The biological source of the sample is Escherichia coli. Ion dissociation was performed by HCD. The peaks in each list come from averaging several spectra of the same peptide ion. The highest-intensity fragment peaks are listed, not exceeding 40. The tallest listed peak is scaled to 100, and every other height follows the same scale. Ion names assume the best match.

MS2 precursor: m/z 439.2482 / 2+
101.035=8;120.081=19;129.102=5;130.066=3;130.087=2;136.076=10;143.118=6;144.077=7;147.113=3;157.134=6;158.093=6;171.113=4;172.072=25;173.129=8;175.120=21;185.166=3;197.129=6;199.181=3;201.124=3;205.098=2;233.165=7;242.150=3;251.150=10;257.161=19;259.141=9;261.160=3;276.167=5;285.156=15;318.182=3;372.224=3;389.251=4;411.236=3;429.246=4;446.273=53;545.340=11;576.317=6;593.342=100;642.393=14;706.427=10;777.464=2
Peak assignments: 175.120 is y1 +R; 276.167 is y2 +T; 389.251 is y3 +L; 446.273 is y4 +G; 593.342 is y5 +F; 706.427 is y6 +I; 777.464 is y7 +A; 101.035 is b1 +(carb)-G; 172.072 is b2 +A; 285.156 is b3 +I; 158.093 is y1-NH3; 259.141 is y2-NH3; 372.224 is y3-NH3; 429.246 is y4-NH3; 576.317 is y5-NH3; 144.077 is a2; 257.161 is a3; 143.118 is int. GL-CO; 171.113 is int. GL; 205.098 is int. FG; 233.165 is int. IF-CO; 261.160 is int. IF; 318.182 is int. IFG; 120.081 is Imm-F
ID: (carb)-GAIFGLTR - 99%
Modified residues: carbamylation on the N-terminus; Molecular formula: C39H64N12O11; Calculated mass: 876.4818 Da; Backbone bonds with an ion: 7 of 7; Source protein: Glycerol kinase (glpK, P0A6F3); Organism: Escherichia coli; Order not fixed by the main ion series: none